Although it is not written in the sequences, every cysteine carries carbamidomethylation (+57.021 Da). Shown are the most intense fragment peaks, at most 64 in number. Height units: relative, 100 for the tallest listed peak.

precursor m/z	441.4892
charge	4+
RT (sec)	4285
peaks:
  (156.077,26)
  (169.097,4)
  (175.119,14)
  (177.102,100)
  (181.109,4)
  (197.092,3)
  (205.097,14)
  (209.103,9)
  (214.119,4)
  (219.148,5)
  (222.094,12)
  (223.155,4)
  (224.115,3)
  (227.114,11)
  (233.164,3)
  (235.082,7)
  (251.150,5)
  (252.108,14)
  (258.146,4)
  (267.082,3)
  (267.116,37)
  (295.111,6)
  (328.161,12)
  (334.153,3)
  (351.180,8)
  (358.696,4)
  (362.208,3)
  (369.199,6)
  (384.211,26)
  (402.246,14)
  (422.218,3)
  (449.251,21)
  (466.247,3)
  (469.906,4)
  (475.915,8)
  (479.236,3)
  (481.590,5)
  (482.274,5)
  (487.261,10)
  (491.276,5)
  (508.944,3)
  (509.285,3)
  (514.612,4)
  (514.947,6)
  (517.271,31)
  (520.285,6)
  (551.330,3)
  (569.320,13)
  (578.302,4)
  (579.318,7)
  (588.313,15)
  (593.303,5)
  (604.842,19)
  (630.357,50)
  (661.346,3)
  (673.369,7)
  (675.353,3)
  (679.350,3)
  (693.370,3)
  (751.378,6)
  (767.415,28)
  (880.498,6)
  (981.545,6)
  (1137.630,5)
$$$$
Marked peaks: 175.119: y1 +R, 402.246: y3 +NI, 517.271: y4 +D, 630.357: y5 +I, 767.415: y6 +H, 384.211: y6²⁺, 880.498: y7 +L, 981.545: y8 +T, 491.276: y8²⁺, 1137.630: y10 +GV, 569.320: y10²⁺, 604.842: y11²⁺ +A, 673.369: y12²⁺ +H, 449.251: y12³⁺, 487.261: y13³⁺ +N, 520.285: y14³⁺ +V, 205.097: b2 +GF, 482.274: y8-H2O²⁺, 177.102: a2, 588.313: p³⁺, 181.109: int. HA-CO, 209.103: int. HA, 214.119: int. VN, 223.155: int. LH-CO, 224.115: int. NH-CO, 251.150: int. LH, 252.108: int. NH, 258.146: int. GVT, 351.180: int. VNH
Interpretation: GFVNHAGVTLHIDNIR
Assignment confidence: secure, 99%
Mods: none
Calculated monoisotopic mass: 1761.9275 Da
Precursor error: +0.1 ppm
Matched intensity: 67%
Backbone bonds with an ion: 12 of 15
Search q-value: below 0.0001
From protein: Imidazoleglycerol-phosphate dehydratase (hisB, Q1LIA8)
Order not shown by the fragments: G1-F2, G7-V8, N14-I15

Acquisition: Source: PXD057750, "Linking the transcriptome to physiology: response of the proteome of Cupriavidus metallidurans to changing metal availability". The material is from Cupriavidus metallidurans CH34. Sample details: medium: Tris-buffered mineral salt medium with sodium gluconate. Digestion was done with trypsin. These are HCD spectra acquired on Orbitrap Exploris 480.